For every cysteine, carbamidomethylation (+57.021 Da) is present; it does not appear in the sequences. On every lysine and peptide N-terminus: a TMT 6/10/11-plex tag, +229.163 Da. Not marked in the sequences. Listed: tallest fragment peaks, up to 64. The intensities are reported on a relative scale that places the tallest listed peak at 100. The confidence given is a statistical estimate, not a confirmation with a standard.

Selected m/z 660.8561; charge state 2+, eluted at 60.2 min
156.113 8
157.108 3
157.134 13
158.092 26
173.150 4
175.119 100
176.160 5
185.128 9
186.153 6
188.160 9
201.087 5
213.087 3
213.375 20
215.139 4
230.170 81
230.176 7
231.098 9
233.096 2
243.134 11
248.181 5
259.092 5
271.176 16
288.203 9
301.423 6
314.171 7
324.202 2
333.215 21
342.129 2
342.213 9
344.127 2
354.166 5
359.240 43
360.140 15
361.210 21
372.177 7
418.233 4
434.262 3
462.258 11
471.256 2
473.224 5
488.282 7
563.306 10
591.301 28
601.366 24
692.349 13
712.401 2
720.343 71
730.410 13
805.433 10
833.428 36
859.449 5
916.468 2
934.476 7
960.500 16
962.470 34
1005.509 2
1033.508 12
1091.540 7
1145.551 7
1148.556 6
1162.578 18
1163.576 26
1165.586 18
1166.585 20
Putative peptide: MTEELEALR
Match probability: 99%
Runners-up: none
Formula: C53[13C]4H98N13[15N]O19S
Calculated monoisotopic mass: 1319.6958 Da
Precursor mass error: +1.4 ppm
Bond coverage: 8 of 8
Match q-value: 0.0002
Observed mass: 1319.698 Da
Matched peaks: y1-H2O at 157.11, internal AL-CO at 157.13, y1-NH3 at 158.09, y1 at 175.12, internal AL at 185.13, internal EA at 201.09, internal TE-H2O at 213.09, internal EL-CO at 215.14, intact tag at 230.17, internal TE at 231.10, internal EL at 243.13, internal EE at 259.09, y2-NH3 at 271.18, y2 at 288.20, internal LEA at 314.17, a1 at 333.22, internal TEE-H2O at 342.13, y3-NH3 at 342.21, internal EEL-H2O at 354.17, y3 at 359.24, internal TEE at 360.14, b1 at 361.21, internal EEL at 372.18, a2 at 434.26, b2 at 462.26, y4-NH3 at 471.26, internal TEEL at 473.22, y4 at 488.28, a3 at 563.31, b3 at 591.30, y5 at 601.37, a4 at 692.35, y6-H2O at 712.40, b4 at 720.34, y6 at 730.41, a5 at 805.43, b5 at 833.43, y7 at 859.45, a6 at 934.48, y8 at 960.50, b6 at 962.47, a7 at 1005.51, b7 at 1033.51

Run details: The sample under study is from Mus musculus. Recorded for this sample: run type: fraction series; material: hippocampus; time: 12 months of age; extract: RIPA-insoluble fraction (8 M urea, 2% SDS); tmt mix: wild type and N40K transgenic; fraction: 30. Digestion of the proteins employed trypsin. The fragmentation method was HCD, and the measurements were made on Q Exactive HF.